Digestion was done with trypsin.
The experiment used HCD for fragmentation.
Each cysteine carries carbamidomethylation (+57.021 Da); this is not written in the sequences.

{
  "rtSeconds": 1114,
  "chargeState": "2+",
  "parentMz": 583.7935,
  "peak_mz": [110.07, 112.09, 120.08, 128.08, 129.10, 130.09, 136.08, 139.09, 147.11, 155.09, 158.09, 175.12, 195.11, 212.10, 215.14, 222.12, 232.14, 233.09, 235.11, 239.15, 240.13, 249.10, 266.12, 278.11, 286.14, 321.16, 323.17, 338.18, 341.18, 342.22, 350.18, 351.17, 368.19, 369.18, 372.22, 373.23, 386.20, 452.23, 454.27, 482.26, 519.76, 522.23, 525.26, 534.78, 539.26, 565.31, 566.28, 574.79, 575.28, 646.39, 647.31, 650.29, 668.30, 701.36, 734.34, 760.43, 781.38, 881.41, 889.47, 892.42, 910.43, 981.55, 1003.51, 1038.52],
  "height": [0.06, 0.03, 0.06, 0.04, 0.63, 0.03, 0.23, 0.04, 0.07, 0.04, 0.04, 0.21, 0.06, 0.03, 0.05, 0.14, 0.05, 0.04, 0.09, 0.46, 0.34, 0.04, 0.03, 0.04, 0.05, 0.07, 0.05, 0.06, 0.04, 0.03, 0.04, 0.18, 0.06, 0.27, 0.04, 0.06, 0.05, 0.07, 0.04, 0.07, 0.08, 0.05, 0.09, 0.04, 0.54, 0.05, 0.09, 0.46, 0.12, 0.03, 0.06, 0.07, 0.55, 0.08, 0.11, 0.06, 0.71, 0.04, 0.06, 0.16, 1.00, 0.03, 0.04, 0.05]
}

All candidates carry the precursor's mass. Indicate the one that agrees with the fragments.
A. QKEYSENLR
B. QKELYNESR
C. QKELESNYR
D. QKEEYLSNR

The peptide is QKELESNYR (C).

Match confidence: confident, 99%
Fragment annotation: 910.43 is y7, 781.38 is y6, 668.30 is y5, 539.26 is y4, 239.15 is b2-H2O, 574.79 is prec-H2O 2+, 240.13 is b2-NH3, 369.18 is b3-NH3, 136.08 is immonium Y, 175.12 is y1, 892.42 is y7-H2O, 575.28 is prec-NH3 2+, 519.76 is y8 2+, 482.26 is b4-NH3, 321.16 is y2-NH3, 650.29 is y5-H2O, 452.23 is y3, 338.18 is y2, 368.19 is b3-H2O, 1038.52 is y8, 386.20 is b3, 522.23 is y4-NH3, 158.09 is y1-NH3, 278.11 is internal NY, 112.09 is immonium R-NH3